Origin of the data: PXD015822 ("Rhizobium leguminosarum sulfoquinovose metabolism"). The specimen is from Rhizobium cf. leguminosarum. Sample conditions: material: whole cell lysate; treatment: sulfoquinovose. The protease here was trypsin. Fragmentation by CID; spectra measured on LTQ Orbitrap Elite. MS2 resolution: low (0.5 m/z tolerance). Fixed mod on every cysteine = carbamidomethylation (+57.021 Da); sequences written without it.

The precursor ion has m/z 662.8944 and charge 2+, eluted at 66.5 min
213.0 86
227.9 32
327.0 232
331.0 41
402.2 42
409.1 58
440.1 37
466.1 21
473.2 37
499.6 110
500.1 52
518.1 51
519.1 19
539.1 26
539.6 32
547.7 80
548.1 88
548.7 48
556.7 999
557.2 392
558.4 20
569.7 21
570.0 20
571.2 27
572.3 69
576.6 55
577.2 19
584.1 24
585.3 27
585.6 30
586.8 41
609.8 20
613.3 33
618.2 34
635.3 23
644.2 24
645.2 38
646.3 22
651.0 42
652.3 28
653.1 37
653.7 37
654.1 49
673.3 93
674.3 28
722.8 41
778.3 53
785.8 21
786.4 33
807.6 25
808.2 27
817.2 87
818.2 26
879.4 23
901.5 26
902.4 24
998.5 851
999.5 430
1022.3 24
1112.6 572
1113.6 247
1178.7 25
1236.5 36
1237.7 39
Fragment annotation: 331.0 y3 +AIK, 402.2 y4 +A, 473.2 y5 +A, 572.3 y6 +V, 673.3 y7 +T, 786.4 y8 +L, 901.5 y9 +D, 998.5 y10 +P, 499.6 y10^2, 1112.6 y11 +N, 556.7 y11^2, 613.3 y12^2 +I, 213.0 b2 +VI, 327.0 b3 +N, 539.1 b5 +PD, 652.3 b6 +L, 1178.7 b12, 547.7 y11-H2O^2, 635.3 b6-NH3, 674.3 y7 isotope, 999.5 y10 isotope, 1113.6 y11 isotope
Suggested sequence: VINPDLTVAAAIK
Probability correct: 99%
Chemical formula: C60H105N15O18
Monoisotopic mass: 1323.7762 Da
Precursor mass error: -1.5 ppm
Share of listed intensity explained: 69%
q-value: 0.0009